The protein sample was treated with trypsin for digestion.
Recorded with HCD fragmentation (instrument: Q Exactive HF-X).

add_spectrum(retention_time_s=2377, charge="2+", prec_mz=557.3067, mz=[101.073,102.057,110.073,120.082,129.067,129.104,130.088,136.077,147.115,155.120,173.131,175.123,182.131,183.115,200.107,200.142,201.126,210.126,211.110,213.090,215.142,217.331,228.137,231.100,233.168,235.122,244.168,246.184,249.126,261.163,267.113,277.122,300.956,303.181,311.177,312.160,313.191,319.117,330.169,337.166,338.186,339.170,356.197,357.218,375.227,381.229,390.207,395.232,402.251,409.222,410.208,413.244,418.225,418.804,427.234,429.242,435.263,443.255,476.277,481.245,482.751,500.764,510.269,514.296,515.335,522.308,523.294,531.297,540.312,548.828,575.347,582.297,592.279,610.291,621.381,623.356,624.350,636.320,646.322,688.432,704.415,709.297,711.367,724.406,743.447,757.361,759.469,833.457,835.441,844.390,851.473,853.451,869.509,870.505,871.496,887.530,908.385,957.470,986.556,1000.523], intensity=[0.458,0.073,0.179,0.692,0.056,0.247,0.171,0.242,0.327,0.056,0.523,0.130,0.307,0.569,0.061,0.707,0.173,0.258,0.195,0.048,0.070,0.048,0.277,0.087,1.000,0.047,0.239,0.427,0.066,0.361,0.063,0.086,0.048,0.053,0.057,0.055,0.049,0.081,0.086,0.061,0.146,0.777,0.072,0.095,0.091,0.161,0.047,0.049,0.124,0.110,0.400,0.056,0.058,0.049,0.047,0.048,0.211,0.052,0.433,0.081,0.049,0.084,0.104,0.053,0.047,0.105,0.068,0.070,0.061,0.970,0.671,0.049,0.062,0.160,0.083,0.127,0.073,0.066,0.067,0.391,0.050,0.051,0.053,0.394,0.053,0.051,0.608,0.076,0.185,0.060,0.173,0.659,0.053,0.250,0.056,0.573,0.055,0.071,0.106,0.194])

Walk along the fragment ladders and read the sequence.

Precursor (2+) at m/z 557.3067: neutral mass 1112.599 Da.

Series: y; read from: C-terminus; start: water plus a proton (19.018):
y1 147.115: +128.097 = K
y2 244.168: +97.053 = P
y3 381.229: +137.061 = H
y4 510.269: +129.040 = E
y5 623.356: +113.087 = L/I
y6 724.406: +101.050 = T
y7 853.451: +129.045 = E
y8 1000.523: +147.072 = F
The last y ion falls 113.08 short of MH+, which corresponds to L/I

For the b series, read from the N-terminus and start from a proton (1.007):
b2 261.163: +260.156 = a gap that could be F + L/I
b3 390.207: +129.044 = E

The spectrum is assigned to LFETLEHPK, calculated mass 1112.587 Da. The steps do not tell L from I, so the letters chosen there are not shown by the ladders.

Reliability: 99%
Matched peaks:
y1: 147.115
y2: 244.168
y3: 381.229
y4: 510.269
y5: 623.356
y6: 724.406
y7: 853.451
y7^2: 427.234
y8: 1000.523
y8^2: 500.764
b2: 261.163
b3: 390.207
y1-H2O: 129.104
y1-NH3: 130.088
y5-H2O^2: 303.181
y7-H2O: 835.441
y7-H2O^2: 418.225
a2: 233.168
internal-TLEH: 481.245
imm. E: 102.057
imm. H: 110.073
imm. F: 120.082
Probable co-eluting peptide: QVQAIVTEVK, 2+, precursor 557.84. Ions: b2 228.137, y2 246.184, b3 356.197, y3 375.227, y4 476.277, y5 575.347, y6 688.432, y7 759.469, y8 887.530